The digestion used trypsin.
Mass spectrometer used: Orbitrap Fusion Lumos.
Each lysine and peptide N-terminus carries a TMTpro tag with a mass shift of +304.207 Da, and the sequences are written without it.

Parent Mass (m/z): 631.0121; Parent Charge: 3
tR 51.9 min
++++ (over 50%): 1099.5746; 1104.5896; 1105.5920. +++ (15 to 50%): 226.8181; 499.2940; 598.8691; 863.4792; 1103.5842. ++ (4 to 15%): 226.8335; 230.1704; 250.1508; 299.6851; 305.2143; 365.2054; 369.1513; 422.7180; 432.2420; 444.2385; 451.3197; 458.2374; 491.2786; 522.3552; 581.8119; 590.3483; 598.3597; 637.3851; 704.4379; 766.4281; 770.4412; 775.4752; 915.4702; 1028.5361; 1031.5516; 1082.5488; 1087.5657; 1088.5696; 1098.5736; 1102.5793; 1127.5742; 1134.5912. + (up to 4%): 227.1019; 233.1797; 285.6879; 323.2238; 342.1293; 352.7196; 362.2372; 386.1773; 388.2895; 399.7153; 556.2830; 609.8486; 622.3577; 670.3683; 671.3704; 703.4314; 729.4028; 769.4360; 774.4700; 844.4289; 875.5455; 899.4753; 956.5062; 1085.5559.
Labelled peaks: 250.1508 = b2^2+, 299.6851 = b3^2+, 305.2143 = intact tag, 342.1293 = int. PED, 362.2372 = b1, 365.2054 = b4^2+, 422.7180 = b5^2+, 432.2420 = y5^2+, 451.3197 = y1, 458.2374 = b6^2+, 499.2940 = b2, 522.3552 = y2, 581.8119 = y8^2+, 598.3597 = b3, 637.3851 = y3, 729.4028 = b4, 766.4281 = y4, 844.4289 = b5, 863.4792 = y5, 915.4702 = b6
Candidate: GHVMN(+0.98)ALPEDAK
Est. probability: 99%
Alternative assignments: none in contention
Modified residues: deamidation on N5
Calculated monoisotopic mass: 1890.0166 Da
Precursor error: -1.1 ppm
Bonds covered: 11 of 11
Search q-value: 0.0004
Residues the ladder does not order: none